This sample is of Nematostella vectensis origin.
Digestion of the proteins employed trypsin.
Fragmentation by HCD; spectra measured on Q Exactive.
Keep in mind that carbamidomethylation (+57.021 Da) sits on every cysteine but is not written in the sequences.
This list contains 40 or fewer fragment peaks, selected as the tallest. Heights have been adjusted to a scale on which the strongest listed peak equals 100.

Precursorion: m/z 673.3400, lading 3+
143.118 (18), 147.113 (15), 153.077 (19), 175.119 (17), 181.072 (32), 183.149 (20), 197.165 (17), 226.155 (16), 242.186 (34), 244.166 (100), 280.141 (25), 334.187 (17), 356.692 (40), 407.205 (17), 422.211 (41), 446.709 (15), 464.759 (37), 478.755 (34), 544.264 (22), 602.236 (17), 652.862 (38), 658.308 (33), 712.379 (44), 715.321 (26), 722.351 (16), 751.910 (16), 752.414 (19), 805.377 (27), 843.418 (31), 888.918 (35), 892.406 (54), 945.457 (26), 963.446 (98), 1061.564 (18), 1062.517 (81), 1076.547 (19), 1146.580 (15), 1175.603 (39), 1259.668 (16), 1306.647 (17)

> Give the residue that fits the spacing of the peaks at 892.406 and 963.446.
The two peaks differ by 71.040; this matches alanine (A), residue mass 71.037.

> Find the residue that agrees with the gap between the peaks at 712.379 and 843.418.
The separation is 131.039, consistent with methionine (M) at residue mass 131.040.

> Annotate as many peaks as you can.
175.12 -> y1 +R; 407.21 -> y3 +MT; 544.26 -> y4 +H; 658.31 -> y5 +N; 805.38 -> y6 +F; 892.41 -> y7 +S; 446.71 -> y7++; 963.45 -> y8 +A; 1062.52 -> y9 +V; 1175.60 -> y10 +I; 1306.65 -> y11 +M; 722.35 -> y12++ +H; 888.92 -> y15++ +GFE; 945.46 -> y16++ +I; 242.19 -> b2 +KI; 712.38 -> b6; 356.69 -> b6++; 843.42 -> b7 +M; 422.21 -> b7++; 478.76 -> b8++ +I

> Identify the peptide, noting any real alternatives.
KIGFEHMIVASFNHMTR - firm, 99%

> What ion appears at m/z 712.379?
At m/z 712.379: b6, corresponding to the first 6 residues (KIGFEH), charge 1+.

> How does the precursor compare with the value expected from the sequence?
The calculated value is m/z 673.3415, and the resulting error is -2.2 ppm.

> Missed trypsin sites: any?
Yes, 1; the enzyme did not cut after K1.